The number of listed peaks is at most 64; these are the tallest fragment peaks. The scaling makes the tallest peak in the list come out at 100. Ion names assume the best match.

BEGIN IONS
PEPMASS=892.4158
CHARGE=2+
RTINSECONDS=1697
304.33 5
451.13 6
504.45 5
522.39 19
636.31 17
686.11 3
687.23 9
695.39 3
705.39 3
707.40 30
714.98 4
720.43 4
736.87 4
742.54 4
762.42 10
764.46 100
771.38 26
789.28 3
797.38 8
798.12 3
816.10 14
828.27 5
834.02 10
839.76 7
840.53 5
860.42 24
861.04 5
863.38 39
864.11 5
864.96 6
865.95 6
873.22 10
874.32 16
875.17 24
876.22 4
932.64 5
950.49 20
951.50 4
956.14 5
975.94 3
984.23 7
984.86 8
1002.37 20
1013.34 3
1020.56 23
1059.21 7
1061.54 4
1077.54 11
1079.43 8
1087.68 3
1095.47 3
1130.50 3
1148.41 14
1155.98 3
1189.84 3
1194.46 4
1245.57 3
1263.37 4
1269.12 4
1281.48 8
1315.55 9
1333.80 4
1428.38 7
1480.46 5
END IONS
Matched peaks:
mz,ion
304.33,y2 +ER
451.13,y3 +F
522.39,y4 +A
636.31,y5 +N
707.40,y6 +A
764.46,y7 +G
863.38,y8 +V
950.49,y9 +S
1079.43,y10 +E
1194.46,y11 +D
1281.48,y12 +S
714.98,y13^2 +M[+15.9949]
771.38,y14^2 +I
705.39,b6
1020.56,b9 +ESV
1077.54,b10 +G
1148.41,b11 +A
1061.54,y10-18
762.42,y14-18^2
687.23,b6-18
1002.37,b9-18
1130.50,b11-18
1245.57,b12-17
1315.55,b13-18
951.50,y9 M+1
Putative peptide: EIIM[+15.9949]SDESVGANAFER
Probability correct: 0.99
Other possibilities: none close
Modifications: oxidation on M4
Precursor error: +4.3 ppm
Intensity explained: 61%
Bonds covered: 13 of 15
Measured neutral mass: 1782.817 Da

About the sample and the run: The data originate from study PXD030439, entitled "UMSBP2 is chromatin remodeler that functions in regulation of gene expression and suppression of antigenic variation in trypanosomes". Species sampled: Trypanosoma brucei. The study examines whether the Trypanosoma brucei zinc-finger protein UMSBP2 acts as a chromatin remodeler. Proteins binding UMSBP2 were captured from cell lysate on an affinity column carrying UMSBP2, eluted with high salt, separated by SDS-PAGE, and gel bands were identified by LC-MS/MS. Conditions of this sample: material: cell lysate; treatment: affinity pull-down with TbUMSBP2 bait; extract: high-salt eluate, SDS-PAGE gel band, tryptic digest. Cleaved with trypsin. Instrument: LTQ Orbitrap (fragmentation by CID). Fragment tolerance: 0.5 m/z.